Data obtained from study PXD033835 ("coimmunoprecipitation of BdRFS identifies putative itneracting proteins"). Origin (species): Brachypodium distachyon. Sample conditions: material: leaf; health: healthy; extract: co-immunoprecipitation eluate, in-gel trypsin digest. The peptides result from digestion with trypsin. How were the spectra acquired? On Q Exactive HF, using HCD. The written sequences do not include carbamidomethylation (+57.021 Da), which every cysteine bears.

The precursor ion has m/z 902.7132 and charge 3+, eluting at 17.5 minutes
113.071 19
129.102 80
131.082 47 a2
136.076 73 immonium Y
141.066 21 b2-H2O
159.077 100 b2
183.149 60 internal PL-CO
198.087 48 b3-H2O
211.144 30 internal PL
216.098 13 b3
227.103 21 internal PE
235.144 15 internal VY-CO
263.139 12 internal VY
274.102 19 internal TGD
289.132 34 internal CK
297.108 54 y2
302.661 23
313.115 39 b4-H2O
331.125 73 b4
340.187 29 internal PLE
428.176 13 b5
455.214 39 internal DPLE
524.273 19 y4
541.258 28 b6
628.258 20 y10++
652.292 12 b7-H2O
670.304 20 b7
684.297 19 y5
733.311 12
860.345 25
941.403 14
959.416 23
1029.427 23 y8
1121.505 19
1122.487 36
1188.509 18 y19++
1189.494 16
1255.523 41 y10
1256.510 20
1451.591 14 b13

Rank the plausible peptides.
GTGDPLEDYCKTNPETDECKVYD
Confidence: almost certain, 99%

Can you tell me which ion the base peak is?
What appears at m/z 159.077 is b2, namely the first 2 residues (GT), charge 1+.

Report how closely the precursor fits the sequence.
The error is +2.5 ppm relative to the theoretical m/z of 902.7109.

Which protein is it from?
Glyceraldehyde-3-phosphate dehydrogenase (LOC100829538, A0A0Q3LKL4), residues 424 to 446.